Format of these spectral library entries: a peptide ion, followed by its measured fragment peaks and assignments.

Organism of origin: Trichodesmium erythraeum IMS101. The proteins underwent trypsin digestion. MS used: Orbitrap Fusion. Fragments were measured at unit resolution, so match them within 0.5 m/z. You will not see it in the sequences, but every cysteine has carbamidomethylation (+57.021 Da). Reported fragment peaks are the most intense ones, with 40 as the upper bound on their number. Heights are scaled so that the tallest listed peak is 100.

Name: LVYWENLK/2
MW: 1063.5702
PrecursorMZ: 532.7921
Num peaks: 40
129.07 15 y1-18
130.22 18
133.09 10
136.09 35 immonium Y
147.06 10 y1
159.07 22 immonium W
175.10 20
185.19 100 a2
186.18 10
191.11 10
200.20 15
201.09 17
213.21 26 b2
244.13 10
260.19 12 y2
288.17 13
322.12 21
350.09 28
357.22 22 y3-17
374.17 30 y3
430.17 23
458.17 10
468.21 13
472.25 29
473.33 20
479.24 17
485.28 14 y4-18
488.33 11
503.27 33 y4
547.29 10
587.30 13
593.22 15
671.37 10 y5-18
689.33 61 y5
690.27 27 y5+i
706.34 22
707.29 11
836.31 11
852.38 87 y6
853.40 42 y6+i
Probability correct: 99%

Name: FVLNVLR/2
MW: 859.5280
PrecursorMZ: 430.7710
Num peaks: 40
129.22 12
130.26 9
136.02 9
137.12 7
137.58 8
154.11 12
155.11 5
171.11 21
175.11 20 y1
201.07 5
219.11 58 a2
220.07 12
227.12 6
228.15 22
243.14 6
247.10 7 b2
258.09 5
271.09 7 y2-17
282.33 7
288.18 18 y2
310.00 7
327.20 12
328.79 5
340.08 6
349.14 6
370.08 7
387.19 10 y3
395.15 8
401.27 8
412.84 7
484.26 9 y4-17
501.30 26 y4
502.26 8 y4+i
548.29 5
614.35 100 y5
614.91 8
615.39 62
615.92 7
713.43 27 y6
714.51 6 y6+i
Probability correct: 99%